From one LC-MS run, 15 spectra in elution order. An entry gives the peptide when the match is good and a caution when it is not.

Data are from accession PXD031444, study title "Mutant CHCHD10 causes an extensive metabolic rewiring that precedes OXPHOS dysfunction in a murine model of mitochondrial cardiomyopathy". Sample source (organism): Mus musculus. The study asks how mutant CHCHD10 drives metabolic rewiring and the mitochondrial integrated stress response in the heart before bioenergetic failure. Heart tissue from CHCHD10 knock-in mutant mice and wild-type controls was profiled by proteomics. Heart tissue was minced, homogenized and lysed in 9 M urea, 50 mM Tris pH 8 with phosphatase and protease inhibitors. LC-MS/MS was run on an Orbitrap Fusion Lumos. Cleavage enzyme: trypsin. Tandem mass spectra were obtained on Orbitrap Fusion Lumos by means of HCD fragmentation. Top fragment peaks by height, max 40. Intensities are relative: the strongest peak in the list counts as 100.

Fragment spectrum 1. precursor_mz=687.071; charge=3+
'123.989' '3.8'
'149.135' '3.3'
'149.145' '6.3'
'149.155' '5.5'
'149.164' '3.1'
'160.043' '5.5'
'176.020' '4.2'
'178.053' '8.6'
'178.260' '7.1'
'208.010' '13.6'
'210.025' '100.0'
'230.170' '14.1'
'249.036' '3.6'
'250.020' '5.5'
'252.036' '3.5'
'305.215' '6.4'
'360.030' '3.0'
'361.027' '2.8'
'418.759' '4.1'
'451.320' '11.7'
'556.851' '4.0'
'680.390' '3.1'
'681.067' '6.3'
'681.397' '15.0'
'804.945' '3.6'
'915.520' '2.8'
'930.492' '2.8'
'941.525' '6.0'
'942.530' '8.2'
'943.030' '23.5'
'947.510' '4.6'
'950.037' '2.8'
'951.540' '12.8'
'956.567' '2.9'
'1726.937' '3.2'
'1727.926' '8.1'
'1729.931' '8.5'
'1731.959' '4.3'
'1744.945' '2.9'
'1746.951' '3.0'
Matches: {"QK(+304.21)AEADK(+304.21)NDK(+304.21)": "65%"}
Assigned peaks: 305.215 is tag ion | 451.320 is y_1 | 556.851 is y_4++ | 680.390 is y_3 | 681.067 is precursor-H2O+++ | 681.397 is precursor-NH3+++ | 804.945 is b_9++ | 930.492 is b_6-NH3 | 947.510 is b_6

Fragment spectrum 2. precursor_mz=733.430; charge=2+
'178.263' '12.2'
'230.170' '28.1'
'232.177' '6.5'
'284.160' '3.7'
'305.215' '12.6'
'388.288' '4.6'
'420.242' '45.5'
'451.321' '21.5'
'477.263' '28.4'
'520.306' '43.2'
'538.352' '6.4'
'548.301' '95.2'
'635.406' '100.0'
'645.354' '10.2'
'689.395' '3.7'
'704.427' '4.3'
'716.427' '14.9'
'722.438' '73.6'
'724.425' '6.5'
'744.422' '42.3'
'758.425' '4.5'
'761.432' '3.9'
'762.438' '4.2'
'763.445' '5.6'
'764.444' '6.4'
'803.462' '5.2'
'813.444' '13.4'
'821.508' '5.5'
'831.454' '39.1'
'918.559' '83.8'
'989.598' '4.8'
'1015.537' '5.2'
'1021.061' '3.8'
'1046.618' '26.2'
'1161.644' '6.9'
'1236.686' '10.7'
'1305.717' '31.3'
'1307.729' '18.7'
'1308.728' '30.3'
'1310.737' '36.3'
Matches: {"(+304.21)-N(+0.98)GAPVSPSK(+304.21)": "99%"}
Chemical formula: C52[13C]14H110N12[15N]4O20; Matched intensity: 76%; Bonds covered: 8 of 8; Protein's organism: Mus musculus
Assigned peaks: 284.160 is int. PVS | 305.215 is tag ion | 420.242 is b_1 | 451.321 is y_1 | 477.263 is b_2 | 520.306 is a_3 | 538.352 is y_2 | 548.301 is b_3 | 635.406 is y_3 | 645.354 is b_4 | 704.427 is y_4-H2O | 716.427 is a_5 | 722.438 is y_4 | 724.425 is precursor-H2O++ | 744.422 is b_5 | 803.462 is a_6 | 813.444 is b_6-H2O | 821.508 is y_5 | 831.454 is b_6 | 918.559 is y_6 | 989.598 is y_7 | 1015.537 is b_8 | 1046.618 is y_8

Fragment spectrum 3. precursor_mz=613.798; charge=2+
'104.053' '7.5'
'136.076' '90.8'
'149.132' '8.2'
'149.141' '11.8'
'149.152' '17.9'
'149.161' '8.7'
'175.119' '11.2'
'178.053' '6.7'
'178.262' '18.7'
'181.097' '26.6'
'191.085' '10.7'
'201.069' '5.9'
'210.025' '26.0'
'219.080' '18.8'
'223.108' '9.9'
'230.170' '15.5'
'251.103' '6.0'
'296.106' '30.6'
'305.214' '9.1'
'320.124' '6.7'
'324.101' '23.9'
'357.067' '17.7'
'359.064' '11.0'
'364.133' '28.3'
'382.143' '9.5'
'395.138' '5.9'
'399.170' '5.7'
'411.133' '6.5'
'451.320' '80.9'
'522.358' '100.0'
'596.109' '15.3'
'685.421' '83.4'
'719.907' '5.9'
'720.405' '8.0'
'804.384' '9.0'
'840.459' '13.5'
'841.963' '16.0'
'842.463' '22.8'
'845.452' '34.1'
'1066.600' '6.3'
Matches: {"MSYC(+57.02)YAK(+304.21)": "98%"}
Chemical formula: C48[13C]7H84N10[15N]2O15S2; Matched intensity: 66%; Bonds covered: 5 of 6; Protein's organism: Mus musculus
Assigned peaks: 104.053 is imm(M) | 136.076 is imm(Y) | 191.085 is a_2 | 201.069 is b_2-H2O | 219.080 is b_2 | 223.108 is int. SY-CO | 251.103 is int. SY | 296.106 is int. YC(+57.02)-CO | 305.214 is tag ion | 324.101 is int. YC(+57.02) | 364.133 is b_3-H2O | 382.143 is b_3 | 395.138 is int. C(+57.02)YA | 411.133 is int. SYC(+57.02) | 451.320 is y_1 | 522.358 is y_2 | 685.421 is y_3 | 845.452 is y_4

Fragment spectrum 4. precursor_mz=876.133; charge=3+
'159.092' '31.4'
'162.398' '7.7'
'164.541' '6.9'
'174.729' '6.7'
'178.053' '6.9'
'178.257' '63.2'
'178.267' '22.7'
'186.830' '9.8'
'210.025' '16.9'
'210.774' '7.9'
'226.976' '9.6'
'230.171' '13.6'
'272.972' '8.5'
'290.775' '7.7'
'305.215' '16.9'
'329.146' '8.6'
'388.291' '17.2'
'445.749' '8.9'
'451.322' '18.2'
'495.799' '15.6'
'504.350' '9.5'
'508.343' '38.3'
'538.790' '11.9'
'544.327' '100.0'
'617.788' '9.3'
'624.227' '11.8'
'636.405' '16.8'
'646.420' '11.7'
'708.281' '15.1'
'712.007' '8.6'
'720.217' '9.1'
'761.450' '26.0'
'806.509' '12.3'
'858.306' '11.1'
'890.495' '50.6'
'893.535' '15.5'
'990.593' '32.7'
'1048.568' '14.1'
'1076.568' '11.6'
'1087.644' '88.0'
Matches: {"K(+304.21)AAADEWTTC(+57.02)TPPSGLQGK(+304.21)": "98%"}
Chemical formula: C102[13C]14H186N26[15N]4O36S; Matched intensity: 65%; Bonds covered: 12 of 18; Protein's organism: Mus musculus
Assigned peaks: 159.092 is imm(W) | 305.215 is tag ion | 329.146 is int. AAAD | 445.749 is b_6++ | 451.322 is y_1 | 495.799 is y_7++ | 504.350 is b_2 | 508.343 is y_2 | 538.790 is b_7++ | 544.327 is y_8++ | 636.405 is y_3 | 646.420 is b_4 | 761.450 is b_5 | 806.509 is y_5 | 890.495 is b_6 | 893.535 is y_6 | 990.593 is y_7 | 1076.568 is b_7 | 1087.644 is y_8

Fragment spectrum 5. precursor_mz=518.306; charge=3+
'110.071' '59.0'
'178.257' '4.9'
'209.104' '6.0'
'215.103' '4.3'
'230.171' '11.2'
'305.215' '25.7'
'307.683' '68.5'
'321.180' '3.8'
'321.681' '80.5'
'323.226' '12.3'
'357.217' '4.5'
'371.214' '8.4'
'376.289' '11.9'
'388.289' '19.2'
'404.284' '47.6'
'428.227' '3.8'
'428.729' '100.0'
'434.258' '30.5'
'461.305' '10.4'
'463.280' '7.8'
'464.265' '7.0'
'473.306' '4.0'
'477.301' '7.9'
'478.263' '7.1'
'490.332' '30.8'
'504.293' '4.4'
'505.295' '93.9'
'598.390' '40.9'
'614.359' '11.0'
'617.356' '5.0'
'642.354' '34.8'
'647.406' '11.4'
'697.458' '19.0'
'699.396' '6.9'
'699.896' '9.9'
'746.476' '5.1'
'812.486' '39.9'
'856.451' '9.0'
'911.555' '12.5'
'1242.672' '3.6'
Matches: {"(+304.21)-EAHVDVK(+304.21)F": "99%"}
Chemical formula: C59[13C]14H115N13[15N]4O19; Matched intensity: 69%; Bonds covered: 6 of 7; Protein's organism: Mus musculus
Assigned peaks: 110.071 is imm(H) | 209.104 is int. AH | 215.103 is int. VD | 305.215 is tag ion | 321.681 is b_3++ | 371.214 is b_4++ | 428.729 is b_5++ | 434.258 is b_1 | 477.301 is a_2 | 478.263 is b_6++ | 505.295 is b_2 | 598.390 is y_2 | 614.359 is a_3 | 642.354 is b_3 | 647.406 is int. DVK(+304.21) | 697.458 is y_3 | 746.476 is int. VDVK(+304.21) | 812.486 is y_4 | 856.451 is b_5 | 911.555 is y_5

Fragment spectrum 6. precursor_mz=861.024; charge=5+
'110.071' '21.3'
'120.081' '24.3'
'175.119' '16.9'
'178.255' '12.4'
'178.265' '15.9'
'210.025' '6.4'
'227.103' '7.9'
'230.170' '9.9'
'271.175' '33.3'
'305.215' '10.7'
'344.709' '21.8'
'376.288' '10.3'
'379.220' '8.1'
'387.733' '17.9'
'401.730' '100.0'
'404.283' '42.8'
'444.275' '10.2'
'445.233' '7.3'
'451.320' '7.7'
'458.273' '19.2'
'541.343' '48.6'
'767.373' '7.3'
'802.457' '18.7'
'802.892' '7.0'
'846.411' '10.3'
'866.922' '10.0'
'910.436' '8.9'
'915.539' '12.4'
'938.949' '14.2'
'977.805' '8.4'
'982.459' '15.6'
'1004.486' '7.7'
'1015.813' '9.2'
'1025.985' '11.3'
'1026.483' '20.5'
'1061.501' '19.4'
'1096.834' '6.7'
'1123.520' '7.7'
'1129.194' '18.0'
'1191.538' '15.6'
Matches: {"(+304.21)-VHFNLPEDDK(+304.21)DMEASSGSGAANTSQTRPNSFPER selected as M+1": "99%"}
Chemical formula: C169[13C]14H285N49[15N]4O64S; Matched intensity: 82%; Bonds covered: 17 of 33; Protein's organism: Mus musculus
Assigned peaks: 110.071 is imm(H) | 120.081 is imm(F) | 175.119 is y_1 | 227.103 is int. PE | 271.175 is b_2++ | 305.215 is tag ion | 344.709 is b_3++ | 376.288 is a_1 | 401.730 is b_4++ | 404.283 is b_1 | 458.273 is b_5++ | 541.343 is b_2 | 767.373 is y_13++ | 802.457 is b_4 | 802.892 is y_14++ | 846.411 is y_7 | 866.922 is y_16++ | 910.436 is y_17++ | 915.539 is b_5 | 938.949 is y_18++ | 982.459 is y_19++ | 1004.486 is int. PEDDK(+304.21)D | 1025.985 is y_20++ | 1026.483 is y_20++ iso1 | 1061.501 is y_21++ | 1096.834 is y_28+++ | 1129.194 is y_29+++ | 1191.538 is y_23++

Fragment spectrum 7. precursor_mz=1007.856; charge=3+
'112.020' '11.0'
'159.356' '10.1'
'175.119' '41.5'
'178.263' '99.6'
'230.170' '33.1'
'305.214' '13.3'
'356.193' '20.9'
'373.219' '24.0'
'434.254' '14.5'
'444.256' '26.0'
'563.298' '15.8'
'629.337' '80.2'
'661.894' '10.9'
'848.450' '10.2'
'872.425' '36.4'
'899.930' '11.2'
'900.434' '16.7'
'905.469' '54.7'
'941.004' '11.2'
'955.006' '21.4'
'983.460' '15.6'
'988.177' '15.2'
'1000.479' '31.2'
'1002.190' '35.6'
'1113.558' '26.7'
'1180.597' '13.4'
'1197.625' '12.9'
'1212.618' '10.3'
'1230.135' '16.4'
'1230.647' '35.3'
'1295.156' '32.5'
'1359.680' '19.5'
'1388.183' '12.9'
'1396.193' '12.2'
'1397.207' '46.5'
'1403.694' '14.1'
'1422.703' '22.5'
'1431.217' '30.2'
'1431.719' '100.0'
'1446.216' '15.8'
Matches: no reliable match

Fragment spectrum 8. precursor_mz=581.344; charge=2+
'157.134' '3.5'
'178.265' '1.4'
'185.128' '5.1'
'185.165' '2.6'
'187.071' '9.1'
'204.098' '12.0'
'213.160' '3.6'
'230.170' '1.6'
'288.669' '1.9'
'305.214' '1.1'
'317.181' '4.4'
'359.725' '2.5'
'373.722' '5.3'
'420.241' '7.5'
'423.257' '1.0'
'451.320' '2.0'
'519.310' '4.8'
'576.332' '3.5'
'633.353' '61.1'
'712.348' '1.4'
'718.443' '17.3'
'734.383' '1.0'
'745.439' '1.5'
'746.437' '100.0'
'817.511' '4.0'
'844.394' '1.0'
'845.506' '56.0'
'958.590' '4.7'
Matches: {"(+304.21)-DVGGIVLAN": "99%"}
Chemical formula: C45[13C]7H89N11[15N]2O16; Matched intensity: 94%; Bonds covered: 7 of 8; Protein's organism: Mus musculus
Assigned peaks: 157.134 is int. LA-CO | 185.128 is int. LA | 185.165 is int. IV-CO | 187.071 is y_2-NH3 | 204.098 is y_2 | 213.160 is int. IV | 305.214 is tag ion | 317.181 is y_3 | 420.241 is b_1 | 519.310 is b_2 | 576.332 is b_3 | 633.353 is b_4 | 718.443 is a_5 | 746.437 is b_5 | 817.511 is a_6 | 845.506 is b_6 | 958.590 is b_7

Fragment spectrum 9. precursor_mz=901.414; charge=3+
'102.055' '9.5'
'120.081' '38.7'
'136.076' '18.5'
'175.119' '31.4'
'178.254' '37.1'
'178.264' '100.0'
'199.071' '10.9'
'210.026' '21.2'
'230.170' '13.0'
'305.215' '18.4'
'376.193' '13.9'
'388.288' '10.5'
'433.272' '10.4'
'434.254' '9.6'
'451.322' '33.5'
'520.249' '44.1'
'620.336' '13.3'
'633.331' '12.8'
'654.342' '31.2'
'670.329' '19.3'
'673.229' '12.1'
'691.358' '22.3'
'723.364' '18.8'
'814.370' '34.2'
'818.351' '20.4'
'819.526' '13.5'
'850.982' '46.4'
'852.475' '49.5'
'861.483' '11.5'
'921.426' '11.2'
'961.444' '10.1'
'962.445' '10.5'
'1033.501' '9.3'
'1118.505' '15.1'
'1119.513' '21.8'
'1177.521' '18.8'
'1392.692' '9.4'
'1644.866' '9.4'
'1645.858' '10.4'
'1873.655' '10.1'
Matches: {"(+304.21)-EGYC(+57.02)FSEVLQNM(+15.99)C(+57.02)QIGSSNR selected as M+3": "90%"}
Chemical formula: C105[13C]7H176N30[15N]2O39S3; Matched intensity: 41%; Bonds covered: 10 of 19; Protein's organism: Mus musculus
Assigned peaks: 102.055 is imm(E) | 120.081 is imm(F) | 136.076 is imm(Y) | 175.119 is y_1 | 305.215 is tag ion | 376.193 is y_3 | 434.254 is b_1 | 520.249 is y_5 | 633.331 is y_6 | 654.342 is b_3 | 814.370 is b_4 | 921.426 is y_8 | 961.444 is b_5 | 962.445 is b_5 iso1 | 1118.505 is y_10-CH4SO | 1119.513 is y_10-CH4SO iso1 | 1177.521 is b_7

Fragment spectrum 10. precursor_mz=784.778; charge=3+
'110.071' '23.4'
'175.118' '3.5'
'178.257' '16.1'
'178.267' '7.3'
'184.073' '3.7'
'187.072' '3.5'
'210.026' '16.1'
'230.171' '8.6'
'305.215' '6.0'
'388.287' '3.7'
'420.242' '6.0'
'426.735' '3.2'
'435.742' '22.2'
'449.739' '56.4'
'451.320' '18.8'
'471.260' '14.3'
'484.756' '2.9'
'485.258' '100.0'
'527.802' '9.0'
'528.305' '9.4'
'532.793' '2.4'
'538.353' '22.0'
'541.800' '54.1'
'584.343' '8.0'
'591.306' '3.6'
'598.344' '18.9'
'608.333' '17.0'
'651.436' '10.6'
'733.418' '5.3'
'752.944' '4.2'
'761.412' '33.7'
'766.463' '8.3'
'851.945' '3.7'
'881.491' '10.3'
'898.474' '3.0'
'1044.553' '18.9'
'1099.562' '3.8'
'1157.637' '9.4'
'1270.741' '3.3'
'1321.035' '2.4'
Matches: {"(+304.21)-DNGK(+42.01)HALIIYDDLSK(+304.21)": "90%"}
Chemical formula: C93[13C]14H172N22[15N]4O32; Matched intensity: 71%; Bonds covered: 13 of 14; Protein's organism: Mus musculus
Assigned peaks: 110.071 is imm(H) | 305.215 is tag ion | 420.242 is b_1 | 449.739 is b_5++ | 451.320 is y_1 | 485.258 is b_6++ | 532.793 is b_7-H2O++ | 538.353 is y_2 | 541.800 is b_7++ | 591.306 is b_3 | 598.344 is b_8++ | 651.436 is y_3 | 733.418 is a_4 | 761.412 is b_4 | 766.463 is y_4 | 881.491 is y_5 | 898.474 is b_5 | 1044.553 is y_6 | 1157.637 is y_7

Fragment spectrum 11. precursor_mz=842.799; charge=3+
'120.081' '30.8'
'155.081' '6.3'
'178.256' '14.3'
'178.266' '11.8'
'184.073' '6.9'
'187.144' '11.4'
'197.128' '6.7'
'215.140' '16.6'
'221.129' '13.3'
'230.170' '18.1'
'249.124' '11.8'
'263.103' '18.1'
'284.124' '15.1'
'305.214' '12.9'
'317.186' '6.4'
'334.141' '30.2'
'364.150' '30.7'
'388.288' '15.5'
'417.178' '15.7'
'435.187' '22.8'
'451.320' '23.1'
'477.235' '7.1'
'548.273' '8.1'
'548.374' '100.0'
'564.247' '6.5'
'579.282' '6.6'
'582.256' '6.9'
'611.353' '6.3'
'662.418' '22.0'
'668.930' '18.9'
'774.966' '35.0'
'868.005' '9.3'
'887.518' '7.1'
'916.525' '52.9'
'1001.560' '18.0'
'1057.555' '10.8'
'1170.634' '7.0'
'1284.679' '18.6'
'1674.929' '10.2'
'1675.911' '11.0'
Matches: {"ITFDAFPGEPDK(+304.21)ELNPK(+304.21)": "99%"}
Chemical formula: C104[13C]14H182N22[15N]4O34; Matched intensity: 75%; Bonds covered: 10 of 16; Protein's organism: Mus musculus
Assigned peaks: 120.081 is imm(F) | 155.081 is int. PG | 187.144 is a_2 | 197.128 is b_2-H2O | 215.140 is b_2 | 221.129 is int. TF-CO | 249.124 is int. TF | 263.103 is int. FD | 284.124 is int. PGE | 305.214 is tag ion | 334.141 is int. FDA | 364.150 is int. TFD | 435.187 is int. TFDA | 451.320 is y_1 | 477.235 is b_4 | 548.273 is b_5 | 548.374 is y_2 | 662.418 is y_3 | 668.930 is y_6++ | 774.966 is y_8++ | 868.005 is y_10++ | 887.518 is y_5-NH3 | 916.525 is y_11++ | 1001.560 is int. PDK(+304.21)ELN

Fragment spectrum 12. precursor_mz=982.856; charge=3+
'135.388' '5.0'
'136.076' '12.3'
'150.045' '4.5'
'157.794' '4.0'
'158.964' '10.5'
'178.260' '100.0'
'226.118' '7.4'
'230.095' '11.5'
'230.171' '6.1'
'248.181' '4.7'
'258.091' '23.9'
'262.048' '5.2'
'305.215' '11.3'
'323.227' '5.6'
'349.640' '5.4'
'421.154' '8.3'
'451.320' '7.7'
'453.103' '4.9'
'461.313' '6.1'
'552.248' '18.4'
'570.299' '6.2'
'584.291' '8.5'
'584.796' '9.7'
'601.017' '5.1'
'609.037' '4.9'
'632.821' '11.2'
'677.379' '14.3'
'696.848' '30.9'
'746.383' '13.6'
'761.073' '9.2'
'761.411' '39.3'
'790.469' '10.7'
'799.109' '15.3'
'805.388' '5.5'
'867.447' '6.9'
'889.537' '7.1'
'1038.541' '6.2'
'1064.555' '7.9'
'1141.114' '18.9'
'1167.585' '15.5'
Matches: {"(+304.21)-RYGPMEEPQVIEK(+304.21)DLPC(+57.02)YL selected as M+1": "99%"}
Chemical formula: C120[13C]14H211N27[15N]4O38S2; Matched intensity: 40%; Bonds covered: 9 of 18; Protein's organism: Mus musculus
Assigned peaks: 136.076 is imm(Y) | 305.215 is tag ion | 421.154 is int. PC(+57.02)Y | 461.313 is b_1 | 552.248 is y_4 | 584.291 is b_7++ | 584.796 is b_7++ iso1 | 632.821 is b_8++ | 677.379 is int. EK(+304.21)D | 696.848 is b_9++ | 746.383 is b_10++ | 790.469 is int. IEK(+304.21)D | 867.447 is b_12++ | 1038.541 is b_6 | 1141.114 is b_14++ | 1167.585 is b_7

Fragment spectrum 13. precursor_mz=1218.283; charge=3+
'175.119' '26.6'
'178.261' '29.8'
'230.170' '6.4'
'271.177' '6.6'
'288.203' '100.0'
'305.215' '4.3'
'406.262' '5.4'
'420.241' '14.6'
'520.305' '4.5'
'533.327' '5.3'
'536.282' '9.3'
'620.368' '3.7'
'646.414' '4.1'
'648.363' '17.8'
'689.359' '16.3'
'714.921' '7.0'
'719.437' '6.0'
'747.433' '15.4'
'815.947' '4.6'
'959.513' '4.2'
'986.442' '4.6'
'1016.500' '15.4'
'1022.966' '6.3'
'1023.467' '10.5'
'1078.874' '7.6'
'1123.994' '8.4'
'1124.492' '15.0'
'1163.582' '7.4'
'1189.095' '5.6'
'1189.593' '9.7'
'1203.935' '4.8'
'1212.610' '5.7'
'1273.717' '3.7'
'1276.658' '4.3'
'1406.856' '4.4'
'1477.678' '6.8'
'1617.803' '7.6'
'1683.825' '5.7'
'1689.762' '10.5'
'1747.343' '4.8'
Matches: {"(+304.21)-DLLNK(+304.21)VDSDNLC(+57.02)TEEIFPTEGAGTDLR with a sodium ion in place of a proton (+21.982 Da) (unlocalised)": "40%"}
Assigned peaks: 175.119 is y_1 | 271.177 is y_2-NH3 | 288.203 is y_2 | 305.215 is tag ion | 420.241 is b_1 | 533.327 is b_2 | 646.414 is b_3 | 689.359 is y_7 | 747.433 is b_8++ | 815.947 is b_9++ | 1016.500 is y_10 | 1123.994 is y_20++ | 1124.492 is y_20++ iso1 | 1163.582 is y_11 | 1189.095 is b_15++ | 1189.593 is b_15++ iso1 | 1212.610 is precursor-NH3+++ | 1276.658 is y_12 | 1406.856 is b_7

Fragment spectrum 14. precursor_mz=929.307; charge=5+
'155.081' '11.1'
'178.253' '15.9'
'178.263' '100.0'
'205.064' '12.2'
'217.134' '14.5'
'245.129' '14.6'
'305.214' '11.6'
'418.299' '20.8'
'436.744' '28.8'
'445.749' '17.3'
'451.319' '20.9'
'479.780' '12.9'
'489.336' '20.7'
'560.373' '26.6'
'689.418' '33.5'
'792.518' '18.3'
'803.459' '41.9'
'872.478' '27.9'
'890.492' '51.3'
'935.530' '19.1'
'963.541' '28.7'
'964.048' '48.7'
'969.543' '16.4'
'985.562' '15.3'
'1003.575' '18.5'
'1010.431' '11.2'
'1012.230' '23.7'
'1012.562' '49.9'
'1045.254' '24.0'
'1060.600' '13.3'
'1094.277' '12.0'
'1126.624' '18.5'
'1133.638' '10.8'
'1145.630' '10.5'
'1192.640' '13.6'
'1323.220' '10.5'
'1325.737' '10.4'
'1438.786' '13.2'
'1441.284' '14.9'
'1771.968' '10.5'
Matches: {"(+304.21)-IAAENSIGM(+15.99)GPFVETPN(+0.98)ALVIRDPITVPERPEDLEVK(+304.21)": "25%", "(+304.21)-IAAENSIGM(+15.99)GPFVETPNALVIR(+0.98)DPITVPERPEDLEVK(+304.21)": "5%"}
Assigned peaks (top candidate): 155.081 is int. GP | 205.064 is int. GM(+15.99) | 217.134 is int. PF-CO | 245.129 is int. PF | 305.214 is tag ion | 418.299 is b_1 | 451.319 is y_1 | 489.336 is b_2 | 560.373 is b_3 | 689.418 is b_4 | 792.518 is y_4 | 803.459 is b_5 | 872.478 is b_6-H2O | 890.492 is b_6 | 963.541 is y_14++ | 964.048 is y_14++ iso1 | 969.543 is y_23+++ | 985.562 is b_7-H2O | 1003.575 is b_7 | 1012.562 is y_24+++ | 1060.600 is b_8 | 1133.638 is y_7

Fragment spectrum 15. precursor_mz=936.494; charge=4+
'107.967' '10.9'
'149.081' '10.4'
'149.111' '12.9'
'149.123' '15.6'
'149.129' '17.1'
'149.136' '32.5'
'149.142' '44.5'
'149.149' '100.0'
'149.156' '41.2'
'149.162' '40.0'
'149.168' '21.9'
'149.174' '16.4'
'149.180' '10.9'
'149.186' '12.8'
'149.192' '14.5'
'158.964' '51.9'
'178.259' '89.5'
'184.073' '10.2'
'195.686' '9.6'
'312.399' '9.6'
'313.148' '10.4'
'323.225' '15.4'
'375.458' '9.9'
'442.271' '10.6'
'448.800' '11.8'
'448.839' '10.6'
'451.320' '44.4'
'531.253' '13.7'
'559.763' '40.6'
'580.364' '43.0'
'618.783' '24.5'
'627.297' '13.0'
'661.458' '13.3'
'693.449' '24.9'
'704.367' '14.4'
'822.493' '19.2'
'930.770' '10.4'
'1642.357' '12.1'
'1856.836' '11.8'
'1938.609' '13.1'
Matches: {"(+304.21)-HFDADGNGYIEGK(+304.21)ELENFFQELEK(+304.21) selected as M+1": "85%"}
Chemical formula: C151[13C]21H256N34[15N]6O52; Matched intensity: 22%; Bonds covered: 8 of 23; Protein's organism: Mus musculus
Assigned peaks: 442.271 is b_1 | 451.320 is y_1 | 531.253 is b_7++ | 559.763 is b_8++ | 580.364 is y_2 | 693.449 is y_3 | 704.367 is b_3 | 822.493 is y_4